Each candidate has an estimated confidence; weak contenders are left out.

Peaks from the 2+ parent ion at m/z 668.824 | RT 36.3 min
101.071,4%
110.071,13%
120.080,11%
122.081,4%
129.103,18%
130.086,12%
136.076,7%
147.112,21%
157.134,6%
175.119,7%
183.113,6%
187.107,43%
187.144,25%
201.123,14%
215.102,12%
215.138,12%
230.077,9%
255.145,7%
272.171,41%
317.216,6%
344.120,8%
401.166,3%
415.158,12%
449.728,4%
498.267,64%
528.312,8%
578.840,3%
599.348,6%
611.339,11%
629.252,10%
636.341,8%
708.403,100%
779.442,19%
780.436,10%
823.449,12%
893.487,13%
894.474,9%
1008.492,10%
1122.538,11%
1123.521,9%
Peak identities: 175.119 y1 | 272.171 y2 | 498.267 y4 | 708.403 y6 | 779.442 y7 | 893.487 y8 | 215.102 b2 | 629.252 b6 | 255.145 y2-NH3 | 187.107 a2 | 230.077 int ND | 344.120 int NDN | 415.158 int NDNA
Proposed peptides:
1) DVNDNAPIPEPR | very likely, 90%
Elemental formula: C56H89N17O21
Intensity explained: 57%
Bond coverage: 7 of 11
Precursor neutral mass: 1335.633 Da

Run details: Origin (species): Homo sapiens. Experimental condition: method: Q Exactive, LC-MS/MS. The peptide ions were fragmented by HCD.